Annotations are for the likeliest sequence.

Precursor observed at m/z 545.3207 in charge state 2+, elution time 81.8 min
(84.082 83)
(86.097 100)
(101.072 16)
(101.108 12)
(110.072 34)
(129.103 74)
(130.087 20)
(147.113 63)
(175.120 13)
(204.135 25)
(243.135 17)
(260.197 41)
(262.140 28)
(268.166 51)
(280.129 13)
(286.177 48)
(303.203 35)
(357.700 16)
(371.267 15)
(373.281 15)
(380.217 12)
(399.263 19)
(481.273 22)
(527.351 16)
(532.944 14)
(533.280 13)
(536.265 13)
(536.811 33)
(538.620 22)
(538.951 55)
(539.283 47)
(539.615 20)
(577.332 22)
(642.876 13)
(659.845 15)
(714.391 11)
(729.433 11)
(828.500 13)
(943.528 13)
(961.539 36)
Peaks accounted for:
m/z 147.113: y1
m/z 262.140: y2
m/z 961.539: y8
m/z 481.273: y8²⁺
m/z 729.433: b6
m/z 828.500: b7
m/z 943.528: b8
m/z 129.103: y1-H2O
m/z 130.087: y1-NH3
m/z 101.108: a1
m/z 536.811: p-NH3²⁺
m/z 84.082: K-NH3 immonium
m/z 86.097: L/I immonium
Sequences that fit:
1. KPNYLIVDK, 0.95
Mods: none; Formula: C51H84N12O14; Theoretical neutral mass: 1088.6230 Da; Precursor mass error: +3.5 ppm; Intensity explained: 45%; Bond coverage: 4 of 8; Protein: Probable V-type proton ATPase subunit F (vha-9, Q23680); Position in protein: 35-43

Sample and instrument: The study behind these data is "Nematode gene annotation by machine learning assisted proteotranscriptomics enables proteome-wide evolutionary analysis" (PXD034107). Sample from Caenorhabditis elegans. Experimental condition: fraction: gel slice 7. Proteins were proteolysed with trypsin. Spectra were acquired by HCD fragmentation; the instrument was Q Exactive.